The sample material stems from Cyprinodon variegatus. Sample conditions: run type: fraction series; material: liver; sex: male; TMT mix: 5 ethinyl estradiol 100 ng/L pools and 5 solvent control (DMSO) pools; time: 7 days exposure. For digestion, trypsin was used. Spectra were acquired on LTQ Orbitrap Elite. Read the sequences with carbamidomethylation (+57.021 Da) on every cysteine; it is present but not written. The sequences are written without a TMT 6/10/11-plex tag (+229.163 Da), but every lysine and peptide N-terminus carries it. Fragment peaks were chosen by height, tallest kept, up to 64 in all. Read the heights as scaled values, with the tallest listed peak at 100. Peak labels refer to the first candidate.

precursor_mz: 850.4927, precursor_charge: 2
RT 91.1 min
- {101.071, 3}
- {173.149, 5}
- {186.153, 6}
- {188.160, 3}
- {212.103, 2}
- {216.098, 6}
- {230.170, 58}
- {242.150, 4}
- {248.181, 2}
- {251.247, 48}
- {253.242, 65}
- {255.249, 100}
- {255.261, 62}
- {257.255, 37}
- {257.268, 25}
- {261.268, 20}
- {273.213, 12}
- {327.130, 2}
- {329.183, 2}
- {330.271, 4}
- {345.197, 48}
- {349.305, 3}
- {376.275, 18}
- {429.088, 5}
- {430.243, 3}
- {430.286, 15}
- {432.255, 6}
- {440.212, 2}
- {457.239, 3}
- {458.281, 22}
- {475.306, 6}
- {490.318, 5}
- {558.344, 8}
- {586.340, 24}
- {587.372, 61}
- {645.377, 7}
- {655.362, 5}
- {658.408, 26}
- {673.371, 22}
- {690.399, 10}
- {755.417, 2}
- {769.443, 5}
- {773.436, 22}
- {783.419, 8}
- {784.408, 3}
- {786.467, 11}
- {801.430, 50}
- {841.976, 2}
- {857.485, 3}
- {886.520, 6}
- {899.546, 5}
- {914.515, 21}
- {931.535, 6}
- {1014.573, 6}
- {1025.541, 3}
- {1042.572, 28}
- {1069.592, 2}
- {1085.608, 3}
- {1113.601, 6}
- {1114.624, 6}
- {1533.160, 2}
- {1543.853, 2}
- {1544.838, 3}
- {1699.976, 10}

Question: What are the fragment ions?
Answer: y3 587.372 | tag ion 230.170 | b5 801.430 | b1 345.197 | b7 1042.572 | y4 658.408 | b3 586.340 | b4 673.371 | a5 773.436 | b2 458.281 | b6 914.515 | y1 376.275 | a2 430.286 | y5 786.467 | prec 1699.976 | b5-H2O 783.419 | a3 558.344 | a4 645.377 | a6 886.520 | internal QS 216.098 | a7 1014.573 | b8 1113.601 | y2 490.318 | y6 899.546 | y5-NH3 769.443 | b4-H2O 655.362 | internal LQ 242.150 | imm(Q) 101.071 | b7-NH3 1025.541 | internal LQSQ 457.239 | b5-NH3 784.408 | a8 1085.608 | internal LQS 329.183 | prec-NH3²⁺ 841.976 | internal PN 212.103

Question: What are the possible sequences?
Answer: DLQSQIQAPNK, probability 99%

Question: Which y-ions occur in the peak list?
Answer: y1, y2, y3, y4, y5 and y6.

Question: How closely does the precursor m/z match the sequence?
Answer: The deviation from the calculated m/z of 850.4908 is +2.2 ppm.

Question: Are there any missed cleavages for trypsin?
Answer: No, none.